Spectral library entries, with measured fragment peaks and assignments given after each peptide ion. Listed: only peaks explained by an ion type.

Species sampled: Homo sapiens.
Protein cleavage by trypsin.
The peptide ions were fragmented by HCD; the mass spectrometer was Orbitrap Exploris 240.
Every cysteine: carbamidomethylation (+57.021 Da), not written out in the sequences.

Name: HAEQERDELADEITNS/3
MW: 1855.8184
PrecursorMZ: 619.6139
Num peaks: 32
157.133 8 internal-LA-CO
181.109 12 a2
185.129 4 internal-LA
197.129 4 internal-IT-H2O
198.088 3 internal-TN-H2O
202.083 13 y2-H2O
203.066 31 y2-NH3
209.103 29 b2
215.140 5 internal-IT
216.098 14 internal-TN
220.093 14 y2
240.099 6 internal-EQ-H2O
245.078 5 internal-DE
258.110 5 internal-EQ
303.131 5 y3-H2O
304.113 16 y3-NH3
320.137 4 b3-H2O
321.141 6 y3
338.146 4 b3
498.212 14 b8++
554.753 20 b9++
590.273 19 b10++
638.781 6 b11-H2O++
647.787 92 b11++
703.302 9 b12-H2O++
712.309 100 b12++
768.854 5 b13++
810.870 6 b14-NH3++
1108.499 5 b9
1179.534 4 b10
1294.569 7 b11
1423.605 13 b12
Estimated probability: 0.99

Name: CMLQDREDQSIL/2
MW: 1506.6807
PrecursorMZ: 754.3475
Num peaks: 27
173.128 46 internal-SI-CO
201.124 22 internal-SI
244.095 7 internal-QD
245.186 24 y2
264.083 93 a2
292.079 100 b2
401.180 9 internal-DRE
405.163 45 b3
516.205 13 internal-DRED
524.712 13 b8++
533.226 29 b4
588.740 20 b9++
623.252 56 b10-H2O++
632.261 22 b10++
804.347 10 b6
933.397 13 b7
975.473 14 y8
1031.396 14 b8-NH3
1048.419 74 b8
1103.526 31 y9
1176.484 32 b9
1216.610 44 y10
1235.515 16 a10
1245.498 72 b10-H2O
1263.508 76 b10
1348.603 12 a11
1376.592 9 b11
Estimated probability: 0.99

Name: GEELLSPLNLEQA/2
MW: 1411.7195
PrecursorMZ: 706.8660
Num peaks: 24
159.077 31 a2
187.071 93 b2
200.103 54 y2-H2O
201.087 39 y2-NH3
218.114 31 y2
280.164 10 internal-LSP-H2O
298.178 14 internal-LSP
316.114 100 b3
325.187 56 internal-PLN
329.146 9 y3-H2O
357.180 13 internal-NLE
372.180 10 internal-EEL
401.203 12 a4
412.219 22 internal-SPLN
429.197 40 b4
438.272 27 internal-PLNL
514.288 14 a5
542.285 10 b5
567.315 27 internal-PLNLE
629.314 9 b6
695.376 9 internal-PLNLEQ
767.398 10 y7-NH3
784.420 33 y7
871.453 13 y8
Estimated probability: 0.99